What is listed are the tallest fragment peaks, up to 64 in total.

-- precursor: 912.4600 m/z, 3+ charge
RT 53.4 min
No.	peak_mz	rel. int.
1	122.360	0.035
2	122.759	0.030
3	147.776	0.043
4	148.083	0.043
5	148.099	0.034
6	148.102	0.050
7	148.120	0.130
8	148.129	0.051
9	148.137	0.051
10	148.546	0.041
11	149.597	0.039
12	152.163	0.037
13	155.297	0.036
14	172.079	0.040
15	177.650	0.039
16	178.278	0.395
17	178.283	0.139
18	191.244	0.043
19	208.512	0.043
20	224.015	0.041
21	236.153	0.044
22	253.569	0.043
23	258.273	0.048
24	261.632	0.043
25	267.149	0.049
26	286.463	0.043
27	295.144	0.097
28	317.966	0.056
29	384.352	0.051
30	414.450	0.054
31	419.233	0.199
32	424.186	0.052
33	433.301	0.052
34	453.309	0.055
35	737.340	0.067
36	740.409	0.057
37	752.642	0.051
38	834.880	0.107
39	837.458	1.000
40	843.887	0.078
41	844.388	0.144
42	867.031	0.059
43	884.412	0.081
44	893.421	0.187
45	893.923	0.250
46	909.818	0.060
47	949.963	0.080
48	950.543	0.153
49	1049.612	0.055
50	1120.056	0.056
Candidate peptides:
  FFEAGSDQTKEPYSVVIPPPNVTGR	90%
Mods: none; Formula: C124H187N31O39; Calculated mass: 2734.3602 Da; Precursor error: -0.8 ppm; Intensity explained: 55%; Bonds covered: 6 of 24; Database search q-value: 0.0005; Order not fixed by the main ion series: A4-V15, P19-R25
Explained peaks:
267.149	a2
295.144	b2
419.233	y8²⁺
424.186	b3
740.409	y7
834.880	b15-H2O²⁺
837.458	y8
843.887	b15²⁺
844.388	b15²⁺+i
884.412	b16-H2O²⁺
893.421	b16²⁺
893.923	b16²⁺+i
949.963	b17²⁺
950.543	y9
1049.612	y10

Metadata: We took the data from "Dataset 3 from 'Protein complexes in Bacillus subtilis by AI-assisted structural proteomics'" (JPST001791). The sample originates from Bacillus subtilis subsp. subtilis str. 168. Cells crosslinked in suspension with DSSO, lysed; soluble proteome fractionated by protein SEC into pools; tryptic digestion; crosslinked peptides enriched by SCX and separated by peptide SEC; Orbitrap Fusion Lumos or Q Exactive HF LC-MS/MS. Sample details: strain: 168; material: cells, soluble proteome; treatment: in-cell crosslinking with DSSO; extract: crosslinked peptides enriched by cation exchange and size exclusion chromatography. Proteins were proteolysed with trypsin. Acquisition was done on Orbitrap Fusion Lumos.